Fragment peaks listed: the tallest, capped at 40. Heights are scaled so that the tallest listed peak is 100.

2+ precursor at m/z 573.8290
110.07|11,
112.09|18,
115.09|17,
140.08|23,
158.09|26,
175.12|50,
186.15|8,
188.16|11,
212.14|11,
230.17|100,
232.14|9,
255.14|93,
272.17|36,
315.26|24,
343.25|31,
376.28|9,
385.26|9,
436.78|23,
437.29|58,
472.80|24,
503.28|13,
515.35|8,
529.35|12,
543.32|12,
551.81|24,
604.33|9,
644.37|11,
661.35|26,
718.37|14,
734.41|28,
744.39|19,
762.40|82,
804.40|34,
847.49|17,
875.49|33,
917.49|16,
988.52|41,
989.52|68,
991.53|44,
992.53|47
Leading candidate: [TMT6plex]-LC[Carbamidomethyl]TGTLPR
Estimated probability: 0.99
Error: +0.4 ppm
Explained intensity: 59%
Observed mass: 1145.643 Da
Residues whose order the peaks leave open: none
Peak labels:
110.07|11 ?,
112.09|18 imm R-NH3,
115.09|17 ?,
140.08|23 ?,
158.09|26 y1-NH3,
175.12|50 y1,
186.15|8 ?,
188.16|11 ?,
212.14|11 ?,
230.17|100 tag ion,
232.14|9 ?,
255.14|93 y2-NH3,
272.17|36 y2,
315.26|24 a1,
343.25|31 b1,
376.28|9 ?,
385.26|9 y3,
436.78|23 ?,
437.29|58 ?,
472.80|24 ?,
503.28|13 b2,
515.35|8 ?,
529.35|12 ?,
543.32|12 y5,
551.81|24 ?,
604.33|9 b3,
644.37|11 y6,
661.35|26 b4,
718.37|14 ?,
734.41|28 a5,
744.39|19 b5-H2O,
762.40|82 b5,
804.40|34 y7,
847.49|17 a6,
875.49|33 b6,
917.49|16 ?,
988.52|41 ?,
989.52|68 ?,
991.53|44 ?,
992.53|47 ?

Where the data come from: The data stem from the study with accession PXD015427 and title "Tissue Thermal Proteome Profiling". Sample origin: Rattus norvegicus. Thermal proteome profiling is applied to tissues from animals dosed with the histone deacetylase inhibitor panobinostat, and to whole blood, to map proteome-wide thermal stability and organ-specific target and off-target engagement. Samples heated across a temperature range are multiplexed with TMT10 labels, so each run holds several temperature points. Heated tissue or blood lysates processed with modified SP3, trypsin digestion, TMT10 labelling; shotgun LC-MS/MS on Q Exactive and Orbitrap Fusion Lumos. Cleavage enzyme: trypsin. The method of fragmentation was HCD.